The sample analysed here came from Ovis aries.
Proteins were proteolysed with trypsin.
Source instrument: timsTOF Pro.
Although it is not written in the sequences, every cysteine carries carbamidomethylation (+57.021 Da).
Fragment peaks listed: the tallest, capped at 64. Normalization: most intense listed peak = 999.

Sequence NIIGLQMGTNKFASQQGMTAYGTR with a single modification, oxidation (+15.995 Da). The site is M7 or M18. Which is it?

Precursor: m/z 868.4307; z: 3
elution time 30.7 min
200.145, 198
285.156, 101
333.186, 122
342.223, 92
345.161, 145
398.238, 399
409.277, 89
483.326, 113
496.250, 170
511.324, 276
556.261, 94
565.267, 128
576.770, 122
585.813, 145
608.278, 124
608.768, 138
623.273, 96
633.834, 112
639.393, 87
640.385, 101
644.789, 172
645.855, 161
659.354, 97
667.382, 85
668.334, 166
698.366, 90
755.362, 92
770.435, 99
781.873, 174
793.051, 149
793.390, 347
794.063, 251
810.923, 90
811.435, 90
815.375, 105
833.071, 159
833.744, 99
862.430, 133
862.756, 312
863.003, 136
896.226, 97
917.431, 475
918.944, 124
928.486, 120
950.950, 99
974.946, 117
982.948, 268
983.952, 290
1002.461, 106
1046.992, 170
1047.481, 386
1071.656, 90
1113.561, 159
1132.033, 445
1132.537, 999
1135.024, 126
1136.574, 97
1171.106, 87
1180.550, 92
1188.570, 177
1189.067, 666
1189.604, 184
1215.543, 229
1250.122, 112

The peptide is NIIGLQMGTNKFASQQGM(ox)TAYGTR, with the modification on M18. It is M18, and not M7, that fits b11²⁺ at 585.813, y17²⁺ at 917.431 and y11 at 1215.543.

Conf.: 99%
Peak identities:
y3	333.186
b4	398.238
a5	483.326
y4	496.250
b5	511.324
b11²⁺	585.813
y11²⁺	608.278
b6	639.393
b12²⁺	659.354
y6	668.334
b7	770.435
y7	815.375
precursor-H2O³⁺	862.430
precursor-NH3³⁺	862.756
y17²⁺	917.431
b9	928.486
y18-CH4SO²⁺	950.950
y18²⁺	982.948
y19²⁺	1046.992
y21²⁺	1132.033
y21²⁺ iso1	1132.537
y22²⁺	1188.570
y11	1215.543